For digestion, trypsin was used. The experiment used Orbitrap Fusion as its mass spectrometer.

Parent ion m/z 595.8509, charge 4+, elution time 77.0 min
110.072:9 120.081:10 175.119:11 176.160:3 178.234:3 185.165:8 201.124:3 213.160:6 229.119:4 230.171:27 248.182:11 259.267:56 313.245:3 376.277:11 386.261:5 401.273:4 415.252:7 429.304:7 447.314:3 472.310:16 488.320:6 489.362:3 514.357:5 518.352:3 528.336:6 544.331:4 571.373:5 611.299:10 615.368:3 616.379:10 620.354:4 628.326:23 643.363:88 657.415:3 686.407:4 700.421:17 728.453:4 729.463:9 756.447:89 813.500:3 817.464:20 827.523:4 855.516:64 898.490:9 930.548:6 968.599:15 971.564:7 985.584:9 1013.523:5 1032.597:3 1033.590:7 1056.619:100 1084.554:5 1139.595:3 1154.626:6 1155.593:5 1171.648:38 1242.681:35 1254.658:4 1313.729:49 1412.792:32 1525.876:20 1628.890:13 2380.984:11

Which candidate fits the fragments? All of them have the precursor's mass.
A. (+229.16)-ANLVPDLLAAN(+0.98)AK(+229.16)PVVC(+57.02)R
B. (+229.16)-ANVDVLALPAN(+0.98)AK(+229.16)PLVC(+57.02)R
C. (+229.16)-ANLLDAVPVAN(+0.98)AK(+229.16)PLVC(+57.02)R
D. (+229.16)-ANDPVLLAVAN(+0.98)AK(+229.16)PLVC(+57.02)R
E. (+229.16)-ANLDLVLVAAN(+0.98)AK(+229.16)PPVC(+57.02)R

E, i.e. (+229.16)-ANLDLVLVAAN(+0.98)AK(+229.16)PPVC(+57.02)R. b and y ions matched to peaks: 3 for A, 2 for B, 4 for C, 2 for D and 15 for E.

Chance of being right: 99%
Fragment ions: 175.119 (y1), 185.165 (internal LV-CO), 201.124 (internal LD-CO), 213.160 (internal LV), 229.119 (internal LD), 230.171 (whole tag), 415.252 (b2), 429.304 (internal AK(+229.16)), 528.336 (b3), 544.331 (internal N(+0.98)AK(+229.16)), 611.299 (y5-NH3), 615.368 (a4), 628.326 (y5), 643.363 (b4), 728.453 (a5), 756.447 (b5), 827.523 (a6), 855.516 (b6), 968.599 (b7), 985.584 (y6), 1056.619 (y7), 1154.626 (y8-NH3), 1171.648 (y8), 1242.681 (y9), 1313.729 (y10), 1412.792 (y11), 1525.876 (y12)